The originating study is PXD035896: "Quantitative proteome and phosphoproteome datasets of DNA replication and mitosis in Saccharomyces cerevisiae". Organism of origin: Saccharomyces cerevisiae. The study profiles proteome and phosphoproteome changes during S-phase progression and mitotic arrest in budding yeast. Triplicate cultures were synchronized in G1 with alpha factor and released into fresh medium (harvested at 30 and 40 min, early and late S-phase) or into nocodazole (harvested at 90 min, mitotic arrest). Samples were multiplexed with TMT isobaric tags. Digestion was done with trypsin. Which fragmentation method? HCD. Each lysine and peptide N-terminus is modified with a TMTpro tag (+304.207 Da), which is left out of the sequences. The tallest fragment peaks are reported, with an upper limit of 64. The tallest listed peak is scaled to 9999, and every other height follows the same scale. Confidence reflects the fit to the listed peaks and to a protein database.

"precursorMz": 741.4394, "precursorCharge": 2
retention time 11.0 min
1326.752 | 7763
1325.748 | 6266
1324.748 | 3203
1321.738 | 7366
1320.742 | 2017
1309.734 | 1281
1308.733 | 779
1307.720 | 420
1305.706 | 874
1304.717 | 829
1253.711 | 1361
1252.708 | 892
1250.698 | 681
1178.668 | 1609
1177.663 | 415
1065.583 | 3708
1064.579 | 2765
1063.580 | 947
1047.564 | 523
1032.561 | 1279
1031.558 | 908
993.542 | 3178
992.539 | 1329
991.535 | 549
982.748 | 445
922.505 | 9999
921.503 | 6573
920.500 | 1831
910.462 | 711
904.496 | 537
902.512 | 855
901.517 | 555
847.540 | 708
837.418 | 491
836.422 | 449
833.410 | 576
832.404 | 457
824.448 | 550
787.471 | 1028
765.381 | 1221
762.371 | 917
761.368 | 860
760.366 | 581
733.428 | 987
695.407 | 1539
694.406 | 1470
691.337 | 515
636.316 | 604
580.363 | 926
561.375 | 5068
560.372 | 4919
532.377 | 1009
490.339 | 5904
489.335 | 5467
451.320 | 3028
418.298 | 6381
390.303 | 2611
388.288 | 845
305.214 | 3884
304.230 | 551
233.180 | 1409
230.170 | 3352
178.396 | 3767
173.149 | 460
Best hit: IAANDLEK
Confidence: 0.80
Annotated peaks: 451.32 [y1], 580.36 [y2], 922.51 [y5], 993.54 [y6], 1064.58 [y7], 418.30 [b1], 489.34 [b2], 560.37 [b3], 902.51 [b6], 1031.56 [b7], 904.50 [y5-18], 1047.56 [y7-17], 390.30 [a1], 532.38 [a3], 305.21 [tag ion]